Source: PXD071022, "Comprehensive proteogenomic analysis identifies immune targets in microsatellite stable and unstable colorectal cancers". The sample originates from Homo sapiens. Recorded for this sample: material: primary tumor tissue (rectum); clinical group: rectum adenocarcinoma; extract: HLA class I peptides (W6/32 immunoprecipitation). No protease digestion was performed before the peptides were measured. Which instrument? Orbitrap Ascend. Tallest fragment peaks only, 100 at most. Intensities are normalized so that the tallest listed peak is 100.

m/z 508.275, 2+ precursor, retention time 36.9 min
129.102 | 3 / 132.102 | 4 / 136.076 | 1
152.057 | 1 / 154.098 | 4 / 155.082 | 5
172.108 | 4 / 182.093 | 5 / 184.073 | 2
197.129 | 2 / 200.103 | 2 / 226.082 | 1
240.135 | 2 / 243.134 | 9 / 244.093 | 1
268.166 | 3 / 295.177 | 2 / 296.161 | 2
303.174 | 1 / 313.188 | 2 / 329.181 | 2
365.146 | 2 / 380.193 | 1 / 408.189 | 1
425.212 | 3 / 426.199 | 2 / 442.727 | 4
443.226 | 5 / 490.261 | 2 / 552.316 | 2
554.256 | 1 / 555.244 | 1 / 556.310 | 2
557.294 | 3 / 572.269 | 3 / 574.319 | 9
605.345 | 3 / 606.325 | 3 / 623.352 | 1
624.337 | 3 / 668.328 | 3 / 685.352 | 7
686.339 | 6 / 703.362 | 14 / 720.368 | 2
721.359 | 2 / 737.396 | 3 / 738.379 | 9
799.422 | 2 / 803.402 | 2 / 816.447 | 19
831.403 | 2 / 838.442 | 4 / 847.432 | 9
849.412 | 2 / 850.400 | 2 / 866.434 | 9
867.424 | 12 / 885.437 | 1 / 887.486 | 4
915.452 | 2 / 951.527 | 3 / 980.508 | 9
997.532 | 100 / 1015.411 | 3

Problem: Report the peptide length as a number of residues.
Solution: The peptide has 9 residues.

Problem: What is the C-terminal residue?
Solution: Leucine or isoleucine, L/I.

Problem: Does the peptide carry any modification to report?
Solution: The answer is no.

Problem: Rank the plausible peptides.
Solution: QAIEKANEL
ID confidence: confident

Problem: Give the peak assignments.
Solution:
mz,ion
132.102,y1
574.319,y5
703.362,y6
816.447,y7
887.486,y8
200.103,b2
313.188,b3
442.727,b8^2
243.134,y2-18
556.310,y5-18
557.294,y5-17
685.352,y6-18
686.339,y6-17
799.422,y7-17
182.093,b2-18
295.177,b3-18
296.161,b3-17
552.316,b5-18
623.352,b6-18
624.337,b6-17
737.396,b7-18
738.379,b7-17
866.434,b8-18
867.424,b8-17
172.108,a2
226.082,internal-NE-18
244.093,internal-NE
329.181,internal-EKA
443.226,internal-EKAN

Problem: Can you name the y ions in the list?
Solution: y1, y5, y6, y7 and y8.

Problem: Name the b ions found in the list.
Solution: b2, b3 and b8.

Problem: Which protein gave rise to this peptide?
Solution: Guanine nucleotide exchange protein SMCR8 (SMCR8, Q8TEV9), residues 228 to 236.